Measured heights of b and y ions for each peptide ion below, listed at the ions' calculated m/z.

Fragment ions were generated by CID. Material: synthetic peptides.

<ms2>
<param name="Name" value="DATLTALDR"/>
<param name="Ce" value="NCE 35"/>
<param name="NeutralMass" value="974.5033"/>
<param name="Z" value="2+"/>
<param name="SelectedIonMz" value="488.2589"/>
<masses>175.119 187.071 237.637 288.119 288.161 290.146 344.703 395.227 401.203 403.230 430.745 474.267 502.251 573.288 575.315 686.372 688.399 789.446 801.399</masses>
<heights>4 12 1 29 29 16 1 20 31 36 1 42 18 16 100 14 45 37 4</heights>
<annotation>"y1+" "b2+" "y4++" "b3+" "y5++" "y2+" "y6++" "y7++" "b4+" "y3+" "y8++" "y4+" "b5+" "b6+" "y5+" "b7+" "y6+" "y7+" "b8+"</annotation>
</ms2>

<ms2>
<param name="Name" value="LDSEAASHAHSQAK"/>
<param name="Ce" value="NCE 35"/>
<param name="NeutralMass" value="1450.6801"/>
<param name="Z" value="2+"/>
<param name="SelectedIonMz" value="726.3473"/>
<masses>218.150 229.118 346.208 406.183 433.217 433.241 445.193 468.736 504.254 516.230 553.747 570.299 612.292 617.776 641.337 653.295 669.805 674.299 778.395 811.358 865.427 882.395 936.465 1007.502 1019.454 1106.486 1223.576 1234.545 1305.582</masses>
<heights>1 2 1 1 23 23 3 4 7 8 1 25 100 9 24 24 14 4 16 10 33 18 30 13 23 5 2 9 3</heights>
<annotation>"y2+" "b2+" "y3+" "b8++" "y8++" "y4+" "b4+" "y9++" "y10++" "b5+" "b11++" "y5+" "y12++" "b12++" "y6+" "b13++" "y13++" "b7+" "y7+" "b8+" "y8+" "b9+" "y9+" "y10+" "b10+" "b11+" "y12+" "b12+" "b13+"</annotation>
</ms2>

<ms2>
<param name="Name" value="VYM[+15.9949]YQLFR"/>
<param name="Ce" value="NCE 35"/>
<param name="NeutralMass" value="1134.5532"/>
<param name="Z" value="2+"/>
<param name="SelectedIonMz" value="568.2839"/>
<masses>175.119 263.139 282.169 322.187 410.174 435.271 437.218 518.750 563.330 573.238 701.296 726.393 814.380 873.429 961.449 1036.492</masses>
<heights>4 17 1 34 26 30 23 44 12 1 16 79 23 100 13 5</heights>
<annotation>"y1+" "b2+" "y4++" "y2+" "b3+" "y3+" "y6++" "y7++" "y4+" "b4+" "b5+" "y5+" "b6+" "y6+" "b7+" "y7+"</annotation>
</ms2>

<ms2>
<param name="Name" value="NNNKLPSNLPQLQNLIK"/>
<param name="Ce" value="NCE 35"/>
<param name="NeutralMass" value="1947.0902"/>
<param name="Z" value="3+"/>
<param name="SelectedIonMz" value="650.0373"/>
<masses>229.093 244.166 260.197 308.195 341.188 343.136 364.737 373.281 428.766 441.725 471.231 477.293 487.324 498.267 533.835 546.793 584.315 590.856 610.823 615.382 634.372 667.365 681.368 682.898 728.466 731.394 739.440 768.400 803.488 844.958 856.525 860.509 882.443 901.500 953.578 995.527 1066.662 1180.705 1220.638 1267.737 1333.722</masses>
<heights>2 1 3 1 1 1 1 2 1 13 2 100 5 58 8 2 14 2 5 7 1 4 1 10 6 6 4 2 4 10 6 8 8 24 81 30 1 1 1 1 1</heights>
<annotation>"b2+" "y4++" "y2+" "y5++" "b6++" "b3+" "y6++" "y3+" "y7++" "b8++" "b4+" "y8++" "y4+" "b9++" "y9++" "b10++" "b5+" "y10++" "b11++" "y5+" "y11++" "b12++" "b6+" "y12++" "y6+" "b13++" "y13++" "b7+" "y14++" "b15++" "y7+" "y15++" "b8+" "b16++" "y8+" "b9+" "y9+" "y10+" "b11+" "y11+" "b12+"</annotation>
</ms2>

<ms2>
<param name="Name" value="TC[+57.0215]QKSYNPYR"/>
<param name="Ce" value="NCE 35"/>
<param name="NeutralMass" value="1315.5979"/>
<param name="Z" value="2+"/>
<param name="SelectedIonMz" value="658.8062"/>
<masses>262.086 303.139 338.182 390.144 400.190 435.235 441.692 464.238 490.219 518.239 528.267 549.278 571.750 605.271 608.282 712.341 768.334 799.373 882.377 927.468 979.430 1055.527 1142.494 1215.557</masses>
<heights>14 1 2 10 1 32 1 2 1 6 8 23 1 19 18 29 7 100 13 41 1 31 4 1</heights>
<annotation>"b2+" "b5++" "y2+" "b3+" "y6++" "y3+" "b7++" "y7++" "b8++" "b4+" "y8++" "y4+" "b9++" "b5+" "y9++" "y5+" "b6+" "y6+" "b7+" "y7+" "b8+" "y8+" "b9+" "y9+"</annotation>
</ms2>

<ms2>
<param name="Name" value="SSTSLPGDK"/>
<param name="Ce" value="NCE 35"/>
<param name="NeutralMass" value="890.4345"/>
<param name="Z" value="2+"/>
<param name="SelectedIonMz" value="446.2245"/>
<masses>147.113 175.071 208.611 262.140 265.153 276.119 319.161 359.193 363.151 402.709 416.214 476.235 529.298 573.288 616.330 630.309 717.378 745.336 804.410</masses>
<heights>10 24 1 1 3 4 3 37 7 5 96 25 32 2 64 1 100 2 2</heights>
<annotation>"y1+" "b2+" "y4++" "y2+" "y5++" "b3+" "y3+" "y7++" "b4+" "y8++" "y4+" "b5+" "y5+" "b6+" "y6+" "b7+" "y7+" "b8+" "y8+"</annotation>
</ms2>